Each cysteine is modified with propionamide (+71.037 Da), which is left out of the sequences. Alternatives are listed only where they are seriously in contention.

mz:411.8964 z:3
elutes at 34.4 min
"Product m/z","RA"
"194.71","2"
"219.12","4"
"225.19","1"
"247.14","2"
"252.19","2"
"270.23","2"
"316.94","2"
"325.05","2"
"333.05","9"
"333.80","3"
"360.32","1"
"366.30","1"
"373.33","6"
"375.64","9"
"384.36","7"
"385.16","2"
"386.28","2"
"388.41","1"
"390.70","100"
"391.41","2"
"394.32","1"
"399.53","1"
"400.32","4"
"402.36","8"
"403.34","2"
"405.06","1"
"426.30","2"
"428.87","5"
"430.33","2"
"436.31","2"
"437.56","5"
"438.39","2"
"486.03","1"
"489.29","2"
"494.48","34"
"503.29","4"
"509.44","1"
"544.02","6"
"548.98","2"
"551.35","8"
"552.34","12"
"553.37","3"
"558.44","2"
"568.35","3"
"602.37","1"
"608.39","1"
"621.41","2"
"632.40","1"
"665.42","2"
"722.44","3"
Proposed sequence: M[+15.9949]VLEIEDIKK
Assignment confidence: almost certain
Theoretical neutral mass: 1232.6686 Da
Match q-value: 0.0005
Order not fixed by the main ion series: L3-E4, I8-K10
Explained peaks:
y3++ +IKK	194.71
y4 +D	503.29
y5++ +E	316.94
y6++ +I	373.33
y8++ +LE	494.48
y9++ +V	544.02
b4	489.29
a2	219.12

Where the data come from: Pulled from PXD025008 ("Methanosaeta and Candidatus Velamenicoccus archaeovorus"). Sample details: run type: fraction series; organism: Methanosaeta and Candidatus Velamenicoccus archaeovorus (enrichment culture); material: cells; medium: methanogenic medium with limonene as carbon source; fraction: gel slice 10. The enzyme used for digestion was trypsin. The measurements used LTQ Orbitrap Velos as the mass spectrometer and CID for fragmentation. Fragments were measured at unit resolution, so match them within 0.5 m/z.